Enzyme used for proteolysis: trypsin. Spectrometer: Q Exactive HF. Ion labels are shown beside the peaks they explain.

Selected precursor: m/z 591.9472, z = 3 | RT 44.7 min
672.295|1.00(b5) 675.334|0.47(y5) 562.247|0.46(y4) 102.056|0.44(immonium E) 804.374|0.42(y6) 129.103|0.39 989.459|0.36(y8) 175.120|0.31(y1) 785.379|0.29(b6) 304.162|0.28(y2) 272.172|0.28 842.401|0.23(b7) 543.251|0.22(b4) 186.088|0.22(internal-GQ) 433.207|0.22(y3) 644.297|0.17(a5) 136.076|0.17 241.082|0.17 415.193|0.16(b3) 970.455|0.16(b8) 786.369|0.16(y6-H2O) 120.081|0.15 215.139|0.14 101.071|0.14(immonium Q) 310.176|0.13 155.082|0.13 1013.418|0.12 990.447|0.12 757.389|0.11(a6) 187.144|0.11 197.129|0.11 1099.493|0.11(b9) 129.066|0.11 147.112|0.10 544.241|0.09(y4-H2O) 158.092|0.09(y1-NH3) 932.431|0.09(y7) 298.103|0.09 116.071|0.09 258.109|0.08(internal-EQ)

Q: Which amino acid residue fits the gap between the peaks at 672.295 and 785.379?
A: Peak-to-peak difference 113.084; matches leucine or isoleucine (L/I), residue mass 113.084.

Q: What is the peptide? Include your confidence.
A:
  REEQELGQELEEER (almost certain)

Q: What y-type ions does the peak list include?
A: y1, y2, y3, y4, y5, y6, y7 and y8.

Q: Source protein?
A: Trichohyalin (Tchh, A0A0B4J1F9), residues 1303 to 1316.

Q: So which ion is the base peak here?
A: The ion at m/z 672.295 is b5, corresponding to the first 5 residues (REEQE), charge 1+.